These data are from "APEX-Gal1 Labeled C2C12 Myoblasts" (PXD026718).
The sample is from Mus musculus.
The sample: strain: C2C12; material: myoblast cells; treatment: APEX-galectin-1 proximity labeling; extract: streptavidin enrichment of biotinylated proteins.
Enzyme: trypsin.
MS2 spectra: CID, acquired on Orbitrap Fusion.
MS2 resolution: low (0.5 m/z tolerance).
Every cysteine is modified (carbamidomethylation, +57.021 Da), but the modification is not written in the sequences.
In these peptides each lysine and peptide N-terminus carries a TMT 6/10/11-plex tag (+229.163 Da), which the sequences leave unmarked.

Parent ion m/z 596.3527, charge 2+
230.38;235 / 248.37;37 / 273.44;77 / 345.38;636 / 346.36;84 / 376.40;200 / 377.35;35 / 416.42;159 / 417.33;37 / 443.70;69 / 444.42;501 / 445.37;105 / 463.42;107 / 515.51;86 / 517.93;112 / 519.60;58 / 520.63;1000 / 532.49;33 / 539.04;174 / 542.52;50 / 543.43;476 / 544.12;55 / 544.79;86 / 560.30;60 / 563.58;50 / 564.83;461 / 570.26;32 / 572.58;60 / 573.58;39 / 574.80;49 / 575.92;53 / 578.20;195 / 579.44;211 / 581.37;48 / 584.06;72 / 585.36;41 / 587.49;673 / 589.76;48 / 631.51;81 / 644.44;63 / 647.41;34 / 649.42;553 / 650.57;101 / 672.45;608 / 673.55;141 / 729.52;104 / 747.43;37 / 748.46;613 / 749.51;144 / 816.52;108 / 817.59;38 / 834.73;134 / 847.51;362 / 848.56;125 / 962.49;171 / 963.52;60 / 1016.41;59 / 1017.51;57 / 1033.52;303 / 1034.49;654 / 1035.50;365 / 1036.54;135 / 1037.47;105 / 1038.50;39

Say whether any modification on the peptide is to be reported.
No.

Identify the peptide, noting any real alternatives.
- DVVEGSK (high, 99%)

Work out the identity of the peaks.
b1 at 345.38, y1 at 376.40, y1 iso1 at 377.35, a2 at 416.42, b2 at 444.42, b2 iso1 at 445.37, y2 at 463.42, a3 at 515.51, y3 at 520.63, b3 at 543.43, p-H2O^2 at 587.49, y4-H2O at 631.51, a4 at 644.44, y4 at 649.42, y4 iso1 at 650.57, b4 at 672.45, b4 iso1 at 673.55, b5 at 729.52, y5 at 748.46, y5 iso1 at 749.51, b6 at 816.52, b6 iso1 at 817.59, y6 at 847.51, y6 iso1 at 848.56